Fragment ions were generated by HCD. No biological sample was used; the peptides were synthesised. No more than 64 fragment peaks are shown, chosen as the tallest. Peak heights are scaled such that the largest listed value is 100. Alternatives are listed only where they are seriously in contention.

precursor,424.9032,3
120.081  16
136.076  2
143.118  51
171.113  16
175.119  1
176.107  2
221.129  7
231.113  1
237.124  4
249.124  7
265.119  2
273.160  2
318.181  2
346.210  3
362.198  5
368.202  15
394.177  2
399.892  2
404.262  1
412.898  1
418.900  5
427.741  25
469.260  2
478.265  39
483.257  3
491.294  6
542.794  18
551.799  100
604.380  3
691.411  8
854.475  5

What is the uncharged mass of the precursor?
Neutral mass: 1271.688 Da; formula: (m/z − 1.00728) × 3.

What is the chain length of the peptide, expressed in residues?
Number of residues: 11.

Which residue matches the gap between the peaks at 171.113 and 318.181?
Peak-to-peak difference 147.068; matches phenylalanine (F), residue mass 147.068.

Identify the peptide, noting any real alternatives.
- GLFTYSLSTKR 99%

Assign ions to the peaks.
y9^2 551.799 | a2 143.118 | y8^2 478.265 | y7^2 427.741 | y9-18^2 542.794 | F immonium 120.081 | b2 171.113 | y9^3 368.202 | y6 691.411 | int FT-28 221.129 | int FT 249.124 | y4 491.294 | precursor-18^3 418.900 | y7 854.475 | int TY-28 237.124 | y6^2 346.210 | y5 604.380 | y8-18^2 469.260 | Y immonium 136.076 | b3 318.181 | int TY 265.119 | y1 175.119 | y3 404.262 | int FT-18 231.113